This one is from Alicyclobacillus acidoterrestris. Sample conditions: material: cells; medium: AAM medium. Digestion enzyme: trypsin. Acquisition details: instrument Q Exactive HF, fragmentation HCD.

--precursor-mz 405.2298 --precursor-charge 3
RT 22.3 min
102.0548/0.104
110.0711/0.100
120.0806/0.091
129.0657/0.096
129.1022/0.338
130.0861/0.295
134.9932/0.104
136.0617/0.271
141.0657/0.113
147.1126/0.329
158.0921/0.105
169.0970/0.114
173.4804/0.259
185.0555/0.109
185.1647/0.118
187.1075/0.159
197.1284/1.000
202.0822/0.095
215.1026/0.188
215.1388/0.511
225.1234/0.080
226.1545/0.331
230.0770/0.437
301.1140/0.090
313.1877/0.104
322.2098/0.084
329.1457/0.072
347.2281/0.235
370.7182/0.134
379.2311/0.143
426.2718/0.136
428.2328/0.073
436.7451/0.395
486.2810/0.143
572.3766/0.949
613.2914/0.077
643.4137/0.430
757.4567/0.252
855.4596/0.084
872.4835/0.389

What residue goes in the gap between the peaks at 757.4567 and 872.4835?
A difference of 115.0268 is observed; it matches aspartate (D), residue mass 115.0269.

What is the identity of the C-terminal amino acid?
Lysine (K)

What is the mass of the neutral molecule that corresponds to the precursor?
1212.668 Da, i.e. (m/z − 1.00728) × 3.

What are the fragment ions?
- y1 +K, 147.1126
- y3 +SI, 347.2281
- y5 +PK, 572.3766
- y6 +A, 643.4137
- y6++, 322.2098
- y7 +N, 757.4567
- y7++, 379.2311
- y8 +D, 872.4835
- y8++, 436.7451
- y9++ +V, 486.2810
- y1-H2O, 129.1022
- y1-NH3, 130.0861
- y7-NH3++, 370.7182
- y8-NH3, 855.4596
- y8-NH3++, 428.2328
- b2-H2O, 225.1234
- a1, 102.0548
- a2, 215.1388
- internal-AP, 169.0970
- internal-VD-CO, 187.1075
- internal-DN-CO, 202.0822
- internal-VD, 215.1026
- internal-PK, 226.1545
- internal-DN, 230.0770
- internal-DNA, 301.1140
- internal-PKS, 313.1877
- internal-VDN, 329.1457
- internal-PKSI, 426.2718

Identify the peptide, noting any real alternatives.
ELVDNAPKSIK (99%)

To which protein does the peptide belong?
Large ribosomal subunit protein bL12 (rplL, T0BZS6), residues 87 to 97.